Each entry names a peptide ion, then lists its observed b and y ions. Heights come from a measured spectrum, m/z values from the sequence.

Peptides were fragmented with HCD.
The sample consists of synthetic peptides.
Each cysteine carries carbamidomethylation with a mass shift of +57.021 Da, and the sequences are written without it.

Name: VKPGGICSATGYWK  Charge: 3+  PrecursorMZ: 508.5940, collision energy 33
(654.325, 100) <y5>
(333.192, 96) <y2>
(553.277, 68) <y4>
(812.394, 64) <y7>
(228.171, 55) <b2>
(648.806, 52) <y12++>
(725.362, 39) <y6>
(147.113, 33) <y1>
(972.424, 31) <y8>
(496.255, 23) <y3>
(712.853, 16) <y13++>
(552.350, 15) <b6>
(1199.551, 12) <y11>
(486.716, 10) <y8++>
(799.413, 10) <b8>
(327.666, 9) <y5++>
(439.266, 8) <b5>
(870.450, 6) <b9>
(712.381, 5) <b7>
(1142.530, 5) <y10>
(356.694, 3) <b7++>
(276.679, 2) <b6++>
(600.279, 2) <y11++>
(689.335, 2) <b13++>
(1028.519, 2) <b11>
(1085.508, 2) <y9>
(435.729, 1) <b9++>
(1296.604, 1) <y12>

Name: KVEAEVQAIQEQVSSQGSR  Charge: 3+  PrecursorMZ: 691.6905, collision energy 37
(621.295, 100) <y6>
(720.363, 45) <y7>
(855.457, 44) <b8>
(977.465, 35) <y9>
(848.422, 30) <y8>
(656.361, 27) <b6>
(534.263, 25) <y5>
(1105.523, 24) <y10>
(557.293, 23) <b5>
(784.420, 22) <b7>
(319.172, 14) <y3>
(968.541, 14) <b9>
(392.714, 11) <b7++>
(175.119, 10) <y1>
(428.232, 10) <b8++>
(447.231, 9) <y4>
(328.684, 5) <b6++>
(357.213, 4) <b3>
(262.151, 3) <y2>
(613.325, 3) <b11++>
(1096.600, 3) <b10>
(1218.607, 3) <y11>
(228.171, 2) <b2>
(553.265, 2) <y10++>
(1225.642, 2) <b11>
(1289.644, 2) <y12>

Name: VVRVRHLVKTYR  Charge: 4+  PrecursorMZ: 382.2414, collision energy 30
(439.230, 100) <y3>
(430.783, 83) <b7++>
(374.240, 72) <b6++>
(338.182, 63) <y2>
(480.317, 47) <b8++>
(544.364, 46) <b9++>
(175.119, 39) <y1>
(567.325, 38) <y4>
(396.928, 12) <b10+++>
(476.297, 11) <y11+++>
(305.711, 9) <b5++>
(610.415, 9) <b5>
(220.119, 6) <y3++>
(284.166, 6) <y4++>
(666.393, 5) <y5>
(249.829, 4) <b6+++>
(443.274, 3) <y10+++>
(458.772, 3) <y7++>
(287.524, 2) <b7+++>
(333.700, 2) <y5++>
(355.245, 2) <b3>
(363.245, 2) <b9+++>
(390.242, 2) <y6++>
(536.822, 2) <y8++>
(586.357, 2) <y9++>

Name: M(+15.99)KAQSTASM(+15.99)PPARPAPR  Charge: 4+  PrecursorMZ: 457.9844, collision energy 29
(431.256, 100) <y8++>
(583.809, 90) <y11++>
(548.290, 80) <y10++>
(634.332, 19) <y12++>
(504.774, 18) <y9++>
(382.730, 8) <y7++>
(475.233, 8) <b4>
(677.848, 8) <y13++>
(562.265, 6) <b5>
(287.840, 5) <y8+++>
(276.138, 4) <b2>
(347.175, 4) <b3>
(663.313, 4) <b6>
(175.119, 3) <y1>
(561.298, 3) <y16+++>
(281.636, 2) <b5++>
(336.852, 2) <y9+++>
(365.862, 2) <y10+++>
(734.350, 2) <b7>
(238.120, 1) <b4++>
(332.160, 1) <b6++>

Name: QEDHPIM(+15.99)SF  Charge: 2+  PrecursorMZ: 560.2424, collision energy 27
(253.118, 100) <y2>
(166.086, 65) <y1>
(867.367, 45) <b7>
(400.154, 29) <y3>
(610.291, 27) <y5>
(720.331, 23) <b6>
(434.187, 20) <b7++>
(477.703, 17) <b8++>
(954.399, 16) <b8>
(510.194, 15) <b4>
(862.376, 12) <y7>
(258.108, 7) <b2>
(360.669, 6) <b6++>
(991.419, 6) <y8>
(607.247, 3) <b5>
(513.238, 2) <y4>
(747.349, 2) <y6>

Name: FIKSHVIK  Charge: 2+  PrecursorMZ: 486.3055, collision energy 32
(711.451, 100) <y6>
(147.113, 50) <y1>
(583.356, 35) <y5>
(260.197, 21) <y2>
(356.229, 17) <y6++>
(412.771, 17) <y7++>
(261.160, 14) <b2>
(825.498, 14) <b7>
(613.346, 12) <b5>
(824.535, 11) <y7>
(356.711, 7) <b6++>
(359.265, 7) <y3>
(496.324, 7) <y4>
(307.176, 3) <b5++>
(476.287, 3) <b4>